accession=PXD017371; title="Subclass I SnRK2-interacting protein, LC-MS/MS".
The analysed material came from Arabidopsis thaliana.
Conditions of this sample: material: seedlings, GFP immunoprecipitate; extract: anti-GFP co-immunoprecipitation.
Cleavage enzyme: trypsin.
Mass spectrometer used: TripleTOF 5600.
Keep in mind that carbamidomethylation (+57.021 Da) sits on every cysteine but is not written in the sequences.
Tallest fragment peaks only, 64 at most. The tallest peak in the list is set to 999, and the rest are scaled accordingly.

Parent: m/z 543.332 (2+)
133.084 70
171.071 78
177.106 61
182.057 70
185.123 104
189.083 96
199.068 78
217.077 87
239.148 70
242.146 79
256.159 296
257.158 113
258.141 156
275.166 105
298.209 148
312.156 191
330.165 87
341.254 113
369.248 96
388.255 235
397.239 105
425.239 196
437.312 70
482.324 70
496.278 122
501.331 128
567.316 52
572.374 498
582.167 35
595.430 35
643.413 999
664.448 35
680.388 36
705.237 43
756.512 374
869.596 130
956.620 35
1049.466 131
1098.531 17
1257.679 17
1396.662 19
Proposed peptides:
1) ESLLAALLQK | near certain
PTMs: none | Chemical formula: C49H88N12O15 | Calculated monoisotopic mass: 1084.6492 Da | Bonds covered: 8 of 9 | Stretches of unproven order: Q9-K10
What each peak is: 199.07 [b2-18]; 258.14 [y2-17]; 275.17 [y2]; 312.16 [b3-18]; 330.17 [b3]; 369.25 [int(LLAA)]; 388.26 [y3]; 425.24 [b4-18]; 496.28 [b5-18]; 501.33 [y4]; 567.32 [b6-18]; 572.37 [y5]; 643.41 [y6]; 680.39 [b7-18]; 756.51 [y7]; 869.60 [y8]; 956.62 [y9]